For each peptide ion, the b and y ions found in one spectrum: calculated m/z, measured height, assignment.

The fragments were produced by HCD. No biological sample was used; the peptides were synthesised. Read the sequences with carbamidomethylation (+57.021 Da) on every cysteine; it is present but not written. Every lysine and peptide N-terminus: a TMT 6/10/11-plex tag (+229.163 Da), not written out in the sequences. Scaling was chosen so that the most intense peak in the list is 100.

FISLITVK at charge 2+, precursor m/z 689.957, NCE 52
376.276 (36) y1
377.239 (100) b1
445.300 (2) y6++
475.344 (10) y2
490.323 (34) b2
576.392 (13) y3
577.355 (57) b3
689.476 (5) y4
690.439 (16) b4
802.560 (2) y5
803.523 (4) b5
889.592 (1) y6
904.570 (1) b6

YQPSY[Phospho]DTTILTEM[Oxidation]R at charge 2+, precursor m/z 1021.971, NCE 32
175.119 (14) y1
322.154 (12) y2
393.234 (55) b1
451.197 (2) y3
521.292 (100) b2
552.245 (6) y4
665.329 (7) y5
705.377 (4) b4
778.413 (3) y6
879.460 (1) y7
980.508 (8) y8
1063.433 (16) b6
1164.481 (2) b7
1265.529 (3) b8
1378.613 (6) b9
1491.697 (4) b10
1522.650 (8) y12

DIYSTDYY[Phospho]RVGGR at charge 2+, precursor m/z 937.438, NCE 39
175.119 (10) y1
232.140 (4) y2
289.162 (11) y3
345.197 (100) b1
388.230 (10) y4
458.281 (35) b2
475.716 (3) y7++
621.345 (19) b3
627.269 (1) y10++
708.377 (8) b4
708.801 (2) y11++
743.826 (2) b9++
765.343 (4) y12++
787.361 (1) y6
809.424 (3) b5
850.382 (3) b12++
924.451 (20) b6
950.424 (8) y7
1065.451 (1) y8
1087.515 (3) b7
1253.531 (2) y10

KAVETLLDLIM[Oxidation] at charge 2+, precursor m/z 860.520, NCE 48
166.053 (62) y1
279.137 (18) y2
494.316 (100) b5++
550.858 (32) b6++
587.428 (35) b1
607.400 (5) b7++
658.465 (23) b2
664.913 (28) b8++
757.534 (13) b3
886.576 (20) b4
987.624 (14) b5
1100.708 (4) b6
1213.792 (2) b7
1328.819 (5) b8

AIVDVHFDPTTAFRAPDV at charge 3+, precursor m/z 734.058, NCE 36
301.207 (6) b1
330.166 (4) y3
414.291 (10) b2
432.761 (26) b6++
506.295 (3) b7++
513.360 (6) b3
537.783 (1) y10++
557.304 (2) y5
563.808 (30) b8++
628.387 (100) b4
704.373 (4) y6
727.455 (58) b5
737.360 (3) y13++
775.410 (3) y7
864.514 (3) b6
876.457 (5) y8
977.505 (5) y9
1074.558 (47) y10
1126.609 (2) b8
1189.585 (8) y11
1336.653 (6) y12